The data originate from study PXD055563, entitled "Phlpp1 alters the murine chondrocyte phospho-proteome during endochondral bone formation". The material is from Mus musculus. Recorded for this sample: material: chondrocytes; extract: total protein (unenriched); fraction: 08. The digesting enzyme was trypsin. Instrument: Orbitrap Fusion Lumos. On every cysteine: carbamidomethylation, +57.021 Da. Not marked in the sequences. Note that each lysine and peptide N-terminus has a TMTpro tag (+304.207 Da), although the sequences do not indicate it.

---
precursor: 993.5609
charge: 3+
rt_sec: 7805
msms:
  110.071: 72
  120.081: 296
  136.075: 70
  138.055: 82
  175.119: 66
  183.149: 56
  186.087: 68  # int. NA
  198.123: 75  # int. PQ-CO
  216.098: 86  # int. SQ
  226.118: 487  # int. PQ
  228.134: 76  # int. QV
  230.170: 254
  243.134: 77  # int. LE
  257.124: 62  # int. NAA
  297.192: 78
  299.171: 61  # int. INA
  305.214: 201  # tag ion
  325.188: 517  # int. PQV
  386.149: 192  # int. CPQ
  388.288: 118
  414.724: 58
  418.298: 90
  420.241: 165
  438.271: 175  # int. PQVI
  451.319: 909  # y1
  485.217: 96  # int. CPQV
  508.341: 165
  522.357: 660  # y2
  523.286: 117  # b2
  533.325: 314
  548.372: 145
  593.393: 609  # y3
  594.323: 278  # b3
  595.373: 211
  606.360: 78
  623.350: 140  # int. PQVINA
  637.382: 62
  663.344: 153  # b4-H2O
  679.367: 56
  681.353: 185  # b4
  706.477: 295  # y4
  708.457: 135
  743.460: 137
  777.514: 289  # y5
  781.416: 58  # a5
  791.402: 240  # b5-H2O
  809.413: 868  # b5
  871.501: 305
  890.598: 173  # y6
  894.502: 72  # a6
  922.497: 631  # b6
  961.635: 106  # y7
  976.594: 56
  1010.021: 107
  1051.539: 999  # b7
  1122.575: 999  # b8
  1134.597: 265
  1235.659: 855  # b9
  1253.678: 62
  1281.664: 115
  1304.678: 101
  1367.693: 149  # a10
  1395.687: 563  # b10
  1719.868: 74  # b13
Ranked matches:
1. MSASQLEALCPQVINAALALAAK - 99%
Mods: only the fixed ones
Calculated mass: 2977.6590 Da
Share of listed intensity explained: 76%
Observed mass: 2977.661 Da
Order not shown by the fragments: M1-S2, P11-V13, I14-A16